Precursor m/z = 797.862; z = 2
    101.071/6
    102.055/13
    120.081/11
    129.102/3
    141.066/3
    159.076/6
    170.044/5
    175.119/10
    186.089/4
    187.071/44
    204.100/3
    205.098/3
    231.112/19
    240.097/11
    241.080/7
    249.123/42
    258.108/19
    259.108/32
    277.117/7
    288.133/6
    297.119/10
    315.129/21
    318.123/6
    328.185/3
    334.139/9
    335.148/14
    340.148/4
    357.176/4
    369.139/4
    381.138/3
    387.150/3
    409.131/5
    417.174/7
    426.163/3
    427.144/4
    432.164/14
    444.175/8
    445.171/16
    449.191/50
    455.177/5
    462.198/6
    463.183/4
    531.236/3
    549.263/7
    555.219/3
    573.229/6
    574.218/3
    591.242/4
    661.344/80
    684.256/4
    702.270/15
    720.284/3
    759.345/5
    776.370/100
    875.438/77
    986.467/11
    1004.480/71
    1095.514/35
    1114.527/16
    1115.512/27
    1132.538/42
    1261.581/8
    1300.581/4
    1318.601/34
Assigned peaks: 175.119 [y1]; 335.148 [y2]; 449.191 [y3]; 661.344 [y5]; 776.370 [y6]; 875.438 [y7]; 1004.480 [y8]; 1132.538 [y9]; 1261.581 [y10]; 1318.601 [y11]; 277.117 [b2]; 334.139 [b3]; 463.183 [b4]; 591.242 [b5]; 720.284 [b6]; 318.123 [y2-NH3]; 432.164 [y3-NH3]; 531.236 [y4-NH3]; 759.345 [y6-NH3]; 986.467 [y8-H2O]; 1114.527 [y9-H2O]; 1115.512 [y9-NH3]; 1300.581 [y11-H2O]; 259.108 [b2-H2O]; 445.171 [b4-H2O]; 573.229 [b5-H2O]; 574.218 [b5-NH3]; 702.270 [b6-H2O]; 102.055 [a1]; 249.123 [a2]; 159.076 [internal-GE-CO]; 187.071 [internal-GE]; 205.098 [internal-FG]; 240.097 [internal-EQ-H2O]; 258.108 [internal-EQ]; 297.119 [internal-GEQ-H2O]; 315.129 [internal-GEQ]; 328.185 [internal-VDL]; 357.176 [internal-QEV]; 369.139 [internal-EQE-H2O]; 387.150 [internal-EQE]; 462.198 [internal-FGEQ]; 101.071 [Q immonium]; 120.081 [F immonium]
Best candidate: EFGEQEVDLVNC[Carbamidomethyl]R
Assignment confidence: secure
Formula: C66H103N19O25S
Monoisotopic mass: 1593.7093 Da
Intensity explained: 86%
Backbone bonds with an ion: 10 of 12
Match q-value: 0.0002
Observed mass: 1593.709 Da
Residues whose order the peaks leave open: E1-F2, L9-V10

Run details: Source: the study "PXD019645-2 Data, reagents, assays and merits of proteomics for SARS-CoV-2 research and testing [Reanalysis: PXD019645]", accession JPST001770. Protein cleavage by trypsin. Instrument for these spectra: Orbitrap Fusion Lumos.